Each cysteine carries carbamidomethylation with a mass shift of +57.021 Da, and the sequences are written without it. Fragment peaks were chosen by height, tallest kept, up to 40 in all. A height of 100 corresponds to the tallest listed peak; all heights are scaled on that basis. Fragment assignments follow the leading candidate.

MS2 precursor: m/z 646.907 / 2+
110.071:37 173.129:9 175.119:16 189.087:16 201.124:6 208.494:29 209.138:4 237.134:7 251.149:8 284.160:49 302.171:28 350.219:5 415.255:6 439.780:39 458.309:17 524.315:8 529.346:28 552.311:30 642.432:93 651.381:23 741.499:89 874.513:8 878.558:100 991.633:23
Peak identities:
| m/z | ion |
|---|---|
| 110.071 | imm(H) |
| 173.129 | int SL-CO |
| 175.119 | y1 |
| 189.087 | b2 |
| 201.124 | int SL |
| 209.138 | int HV-CO |
| 237.134 | int HV |
| 251.149 | int LH |
| 284.160 | b3-H2O |
| 302.171 | b3 |
| 350.219 | int LHV |
| 415.255 | b4 |
| 439.780 | y8++ |
| 458.309 | y4 |
| 524.315 | a5 |
| 529.346 | y5 |
| 552.311 | b5 |
| 642.432 | y6 |
| 651.381 | b6 |
| 741.499 | y7 |
| 874.513 | b9-H2O |
| 878.558 | y8 |
| 991.633 | y9 |
Best hit: TSLLHVLAGILR
Probability correct: 99%
Modified residues: none
Chemical formula: C59H105N17O15
Intensity explained: 96%
Backbone bonds with an ion: 8 of 11
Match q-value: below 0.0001
Source protein: Peptide ABC transporter ATPase (RAM_47540, A0A9R0P7S6)
Protein positions: 53-64
Species: Amycolatopsis mediterranei
Precursor neutral mass: 1291.799 Da
Order taken from the database: T1-S2, G9-L11

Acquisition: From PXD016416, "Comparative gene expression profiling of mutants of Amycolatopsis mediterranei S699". The biological source of the sample is Amycolatopsis mediterranei S699. The sample: material: cells. Digestion: trypsin. Spectrometer: Q Exactive.